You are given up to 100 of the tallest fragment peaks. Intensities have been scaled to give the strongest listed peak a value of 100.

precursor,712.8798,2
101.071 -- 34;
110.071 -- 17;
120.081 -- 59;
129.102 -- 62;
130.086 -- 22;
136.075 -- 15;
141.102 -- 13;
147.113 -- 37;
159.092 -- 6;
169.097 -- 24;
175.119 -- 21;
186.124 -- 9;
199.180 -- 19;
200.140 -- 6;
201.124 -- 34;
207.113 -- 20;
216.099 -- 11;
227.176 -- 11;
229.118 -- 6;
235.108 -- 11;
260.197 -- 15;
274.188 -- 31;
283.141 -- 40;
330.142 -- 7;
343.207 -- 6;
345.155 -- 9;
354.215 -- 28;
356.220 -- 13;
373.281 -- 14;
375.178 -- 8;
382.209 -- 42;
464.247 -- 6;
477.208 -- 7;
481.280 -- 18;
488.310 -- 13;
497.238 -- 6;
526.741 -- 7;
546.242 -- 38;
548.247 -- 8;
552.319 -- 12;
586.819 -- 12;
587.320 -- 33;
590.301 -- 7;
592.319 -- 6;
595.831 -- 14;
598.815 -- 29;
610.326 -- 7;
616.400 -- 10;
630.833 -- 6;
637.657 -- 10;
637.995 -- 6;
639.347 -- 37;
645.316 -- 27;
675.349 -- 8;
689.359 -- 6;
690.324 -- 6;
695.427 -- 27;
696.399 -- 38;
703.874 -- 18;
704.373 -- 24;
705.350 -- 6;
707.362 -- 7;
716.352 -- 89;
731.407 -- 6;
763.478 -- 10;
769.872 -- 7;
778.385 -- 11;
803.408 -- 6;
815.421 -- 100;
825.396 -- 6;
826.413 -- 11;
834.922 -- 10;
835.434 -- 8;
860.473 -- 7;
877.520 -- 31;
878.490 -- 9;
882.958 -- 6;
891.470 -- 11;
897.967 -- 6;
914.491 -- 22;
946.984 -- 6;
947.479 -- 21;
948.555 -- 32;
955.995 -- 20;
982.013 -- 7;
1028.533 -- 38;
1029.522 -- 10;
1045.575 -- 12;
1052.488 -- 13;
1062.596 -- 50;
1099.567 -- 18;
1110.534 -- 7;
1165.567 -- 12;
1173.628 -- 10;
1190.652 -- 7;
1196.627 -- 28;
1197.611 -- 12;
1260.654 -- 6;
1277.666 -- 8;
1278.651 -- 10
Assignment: FSQNANFKDLLK
Estimated probability: 99%
Also possible: -
Molecular formula: C65H101N17O19
Calculated monoisotopic mass: 1423.7460 Da
Precursor error: -0.6 ppm
Peak identities: 147.113 y1, 260.197 y2, 373.281 y3, 488.310 y4, 616.400 y5, 763.478 y6, 877.520 y7, 948.555 y8, 1062.596 y9, 1190.652 y10, 595.831 y10 2+, 639.347 y11 2+, 235.108 b2, 477.208 b4, 548.247 b5, 1052.488 b9, 526.741 b9 2+, 1165.567 b10, 1278.651 b11, 129.102 y1-H2O, 130.086 y1-NH3, 1045.575 y9-NH3, 1173.628 y10-NH3, 586.819 y10-H2O 2+, 587.320 y10-NH3 2+, 345.155 b3-H2O, 207.113 a2, 703.874 p-H2O 2+, 704.373 p-NH3 2+, 330.142 SQN internal, 101.071 immonium Q, 120.081 immonium F

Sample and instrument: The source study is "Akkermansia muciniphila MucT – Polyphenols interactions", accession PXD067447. The sample analysed here came from Akkermansia muciniphila ATCC BAA-835. Protein cleavage by trypsin. For these measurements the instrument was Orbitrap Exploris 480 and fragmentation was done by HCD.